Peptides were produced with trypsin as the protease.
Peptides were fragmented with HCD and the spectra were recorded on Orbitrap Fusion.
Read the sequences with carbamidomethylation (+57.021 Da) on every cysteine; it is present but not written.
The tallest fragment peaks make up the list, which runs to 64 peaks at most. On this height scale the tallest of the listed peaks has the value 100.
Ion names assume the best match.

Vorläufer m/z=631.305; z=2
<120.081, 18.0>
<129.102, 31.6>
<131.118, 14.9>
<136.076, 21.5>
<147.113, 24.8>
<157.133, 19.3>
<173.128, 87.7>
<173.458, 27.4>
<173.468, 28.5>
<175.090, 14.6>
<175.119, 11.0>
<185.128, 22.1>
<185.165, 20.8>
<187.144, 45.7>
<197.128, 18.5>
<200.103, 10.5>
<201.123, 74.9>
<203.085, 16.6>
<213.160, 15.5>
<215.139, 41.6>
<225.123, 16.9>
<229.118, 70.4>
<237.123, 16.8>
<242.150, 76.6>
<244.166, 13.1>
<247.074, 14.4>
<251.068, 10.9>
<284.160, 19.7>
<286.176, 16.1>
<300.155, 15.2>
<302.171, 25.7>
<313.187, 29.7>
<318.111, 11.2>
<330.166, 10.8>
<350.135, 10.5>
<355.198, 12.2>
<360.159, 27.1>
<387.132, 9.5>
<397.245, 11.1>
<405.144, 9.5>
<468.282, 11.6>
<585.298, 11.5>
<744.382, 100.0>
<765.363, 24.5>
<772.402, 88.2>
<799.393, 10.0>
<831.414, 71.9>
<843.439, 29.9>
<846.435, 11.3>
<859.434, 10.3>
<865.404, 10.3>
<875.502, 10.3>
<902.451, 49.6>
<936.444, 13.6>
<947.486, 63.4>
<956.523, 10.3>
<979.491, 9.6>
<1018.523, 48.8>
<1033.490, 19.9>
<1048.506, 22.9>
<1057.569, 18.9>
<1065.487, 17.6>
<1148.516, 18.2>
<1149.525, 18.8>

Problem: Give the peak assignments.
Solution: y1 = 175.119, a2 = 201.123, b2 = 229.118, internal DMA = 318.111, b3 = 360.159, internal DMAS = 405.144, y6 = 744.382, y7 = 831.414, y8 = 902.451, y9 = 1033.490, y10 = 1148.516, y10 iso1 = 1149.525

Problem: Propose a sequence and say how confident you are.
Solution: IDMASPNINMR (0.99)

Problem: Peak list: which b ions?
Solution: b2 and b3.

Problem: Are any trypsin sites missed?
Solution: No.